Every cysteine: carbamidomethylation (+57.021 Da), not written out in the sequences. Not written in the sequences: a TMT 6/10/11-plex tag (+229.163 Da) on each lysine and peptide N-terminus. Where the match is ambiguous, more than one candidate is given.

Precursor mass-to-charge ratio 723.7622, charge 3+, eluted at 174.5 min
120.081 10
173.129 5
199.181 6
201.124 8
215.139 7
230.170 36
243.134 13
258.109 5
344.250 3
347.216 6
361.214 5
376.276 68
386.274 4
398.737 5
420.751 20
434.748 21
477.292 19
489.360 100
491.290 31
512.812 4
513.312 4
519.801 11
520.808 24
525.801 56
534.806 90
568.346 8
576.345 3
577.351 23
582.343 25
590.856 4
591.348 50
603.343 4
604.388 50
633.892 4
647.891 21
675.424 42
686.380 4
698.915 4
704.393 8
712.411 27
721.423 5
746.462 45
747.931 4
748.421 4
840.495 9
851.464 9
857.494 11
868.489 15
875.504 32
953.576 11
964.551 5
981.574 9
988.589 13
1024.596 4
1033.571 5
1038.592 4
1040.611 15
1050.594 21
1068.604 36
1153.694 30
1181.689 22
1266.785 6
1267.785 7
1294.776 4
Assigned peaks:
376.28	y1 +K
489.36	y2 +L
604.39	y3 +D
675.42	y4 +A
746.46	y5 +A
875.50	y6 +E
988.59	y7 +L
386.27	b1 +R
721.42	b4 +FST
361.21	b4^2
868.49	b5 +F
434.75	b5^2
981.57	b6 +L
491.29	b6^2
1068.60	b7 +S
534.81	b7^2
1181.69	b8 +L
591.35	b8^2
1294.78	b9 +L
647.89	b9^2
712.41	b10^2 +E
747.93	b11^2 +A
857.49	y6-H2O
603.34	b3-NH3
704.39	b4-NH3
851.46	b5-NH3
964.55	b6-NH3
1050.59	b7-H2O
525.80	b7-H2O^2
582.34	b8-H2O^2
840.50	a5
953.58	a6
1040.61	a7
1153.69	a8
1266.79	a9
173.13	int LS-CO
201.12	int LS
215.14	int LE-CO
243.13	int LE
258.11	int AAD
120.08	Imm-F
230.17	tag ion
1267.79	a9 iso1
Potential peptides:
1. RFSTFLSLLEAADLK, probability 99%
Modifications: only the fixed ones; Formula: C95[13C]8H167N21[15N]2O27; Theoretical neutral mass: 2168.2611 Da; Organism: Homo sapiens; Precursor neutral mass: 2168.265 Da

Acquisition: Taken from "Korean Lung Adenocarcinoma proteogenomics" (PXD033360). The sample is from Homo sapiens. Recorded for this sample: material: lung tissue; clinical group: never-smoker lung adenocarcinoma without EGFR or ALK alteration; extract: tryptic peptides, high-pH reversed-phase fraction, global proteome; fraction: 2. Digest: trypsin. Setup: Q Exactive, HCD.